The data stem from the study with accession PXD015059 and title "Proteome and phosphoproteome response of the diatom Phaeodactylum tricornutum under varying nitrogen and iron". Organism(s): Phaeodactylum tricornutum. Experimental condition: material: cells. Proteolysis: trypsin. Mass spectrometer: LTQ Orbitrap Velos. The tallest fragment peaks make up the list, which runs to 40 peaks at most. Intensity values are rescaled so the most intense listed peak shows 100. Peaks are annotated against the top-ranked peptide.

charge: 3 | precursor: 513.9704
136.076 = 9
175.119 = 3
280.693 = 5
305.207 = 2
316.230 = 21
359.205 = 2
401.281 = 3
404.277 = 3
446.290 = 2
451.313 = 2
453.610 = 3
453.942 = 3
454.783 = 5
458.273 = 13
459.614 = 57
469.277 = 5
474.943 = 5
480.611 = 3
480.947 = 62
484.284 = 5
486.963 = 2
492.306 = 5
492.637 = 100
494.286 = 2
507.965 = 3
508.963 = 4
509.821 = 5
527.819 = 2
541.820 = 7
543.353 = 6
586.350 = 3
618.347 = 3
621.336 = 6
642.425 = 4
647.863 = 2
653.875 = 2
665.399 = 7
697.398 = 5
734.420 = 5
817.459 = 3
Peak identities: 458.273 [y4], 621.336 [y5 +Y], 734.420 [y6 +L], 404.277 [b1 +[iTRAQ8plex]-V], 280.693 [b2²⁺ +R], 541.820 [b6²⁺], 817.459 [y7-CH4SO], 543.353 [b2-NH3], 642.425 [b3-NH3], 492.637 [parent-CH4SO³⁺], 507.965 [parent-H2O³⁺], 136.076 [imm. Y]
Suggested sequence: [iTRAQ8plex]-VRVM[Oxidation]LYPSRV
Confidence: 0.99
PTMs: an iTRAQ 8-plex tag on the N-terminus and oxidation on M4
Molecular formula: C62[13C]7H118N19[15N]O17S
Calculated mass: 1538.8910 Da
Precursor error: -1.0 ppm
Backbone bonds with an ion: 5 of 9
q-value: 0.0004
Protein match: Uncharacterized protein (PHATRDRAFT_23687, B7GCP8)
Location: 97-106
Measured neutral mass: 1538.889 Da
Residues the ladder does not order: V3-M4, P7-V10